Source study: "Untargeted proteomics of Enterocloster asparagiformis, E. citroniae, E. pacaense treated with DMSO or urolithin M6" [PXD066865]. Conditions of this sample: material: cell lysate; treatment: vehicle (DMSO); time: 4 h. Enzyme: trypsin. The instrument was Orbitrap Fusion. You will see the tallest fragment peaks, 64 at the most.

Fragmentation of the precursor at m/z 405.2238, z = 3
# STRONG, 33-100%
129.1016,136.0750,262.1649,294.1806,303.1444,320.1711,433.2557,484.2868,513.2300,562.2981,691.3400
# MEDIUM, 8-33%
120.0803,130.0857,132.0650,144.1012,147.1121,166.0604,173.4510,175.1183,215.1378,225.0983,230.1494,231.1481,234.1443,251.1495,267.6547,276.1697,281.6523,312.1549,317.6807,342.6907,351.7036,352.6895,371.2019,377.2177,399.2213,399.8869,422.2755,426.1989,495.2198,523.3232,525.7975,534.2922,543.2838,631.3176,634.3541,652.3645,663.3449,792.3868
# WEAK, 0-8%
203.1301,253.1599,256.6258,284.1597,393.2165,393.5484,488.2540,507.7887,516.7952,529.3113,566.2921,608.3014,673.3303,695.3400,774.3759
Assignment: YRIEETKFK
Conf.: very strong, 99%
PTMs: none
Chemical formula: C56H88N14O16
Error: -0.6 ppm
Intensity explained: 66%
Bonds covered: 8 of 8
Neutral mass: 1212.650 Da
Order not fixed by the main ion series: none
Fragment assignments: y1 +K (147.1121) | y2 +F (294.1806) | y3 +K (422.2755) | y4 +T (523.3232) | y4++ (262.1649) | y5 +E (652.3645) | y8++ +RIE (525.7975) | b2 +YR (320.1711) | b3 +I (433.2557) | b4 +E (562.2981) | b4++ (281.6523) | b5 +E (691.3400) | b6 +T (792.3868) | y1-H2O (129.1016) | y1-NH3 (130.0857) | y2-H2O (276.1697) | y3-NH3++ (203.1301) | y4-H2O++ (253.1599) | y5-H2O (634.3541) | y5-H2O++ (317.6807) | y8-H2O++ (516.7952) | b2-NH3 (303.1444) | b5-H2O (673.3303) | b6-H2O (774.3759) | a5 (663.3449) | p-H2O+++ (399.2213) | internal-TK (230.1494) | internal-TKF (377.2177) | F immonium (120.0803) | Y immonium (136.0750)